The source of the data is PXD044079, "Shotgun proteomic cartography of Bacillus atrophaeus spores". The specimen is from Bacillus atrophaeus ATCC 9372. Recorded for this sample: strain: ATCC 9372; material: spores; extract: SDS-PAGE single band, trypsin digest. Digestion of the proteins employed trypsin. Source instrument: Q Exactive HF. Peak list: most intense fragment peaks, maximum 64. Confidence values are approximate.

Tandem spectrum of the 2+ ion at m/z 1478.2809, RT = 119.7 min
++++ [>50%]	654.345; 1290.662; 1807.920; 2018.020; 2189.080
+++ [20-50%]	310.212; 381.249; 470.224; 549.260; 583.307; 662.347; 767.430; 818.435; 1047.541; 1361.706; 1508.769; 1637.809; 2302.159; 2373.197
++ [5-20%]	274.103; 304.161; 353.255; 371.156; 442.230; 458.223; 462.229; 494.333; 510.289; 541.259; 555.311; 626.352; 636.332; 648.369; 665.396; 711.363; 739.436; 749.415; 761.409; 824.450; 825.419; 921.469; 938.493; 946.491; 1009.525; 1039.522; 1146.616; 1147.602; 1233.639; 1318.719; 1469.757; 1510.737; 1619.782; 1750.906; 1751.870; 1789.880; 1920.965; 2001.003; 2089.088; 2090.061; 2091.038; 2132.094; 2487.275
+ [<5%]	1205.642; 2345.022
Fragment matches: y2 +ER (304.161); y4 +GT (462.229); y5 +S (549.260); y6 +I (662.347); y7 +V (761.409); y8 +G (818.435); y9 +Q (946.491); y10 +T (1047.541); y11 +V (1146.616); y12 +S (1233.639); y13 +G (1290.662); y14 +A (1361.706); y15 +F (1508.769); y16 +E (1637.809); y17 +L (1750.906); y18 +G (1807.920); y20++ +PL (1009.525); y21 +N (2132.094); b3 +SGE (274.103); b4 +P (371.156); b5 +V (470.224); b6 +I (583.307); b7 +A (654.345); b8 +I (767.430); b9 +G (824.450); b10 +N (938.493); b13 +PLG (1205.642); b14 +L (1318.719); y16-H2O (1619.782); y20-NH3 (2001.003); b7-H2O (636.332); b8-H2O (749.415); b10-NH3 (921.469); a5 (442.230); a6 (555.311); a7 (626.352); a8 (739.436); precursor-NH3++ (1469.757); int(PVI) (310.212); int(PVIA) (381.249); int(PVIAI) (494.333); int(PLGLE) (510.289)
Top candidate: SGEPVIAIGNPLGLEFAGSVTQGVISGTER
Match confidence: 99%
Modifications: none; Calculated mass: 2954.5349 Da; Error: +4.2 ppm; Share of listed intensity explained: 70%; Backbone bonds with an ion: 24 of 29; From protein: Membrane serine protease Do (BATR1942_18270, A0ABN3ZEK9); Species: Bacillus atrophaeus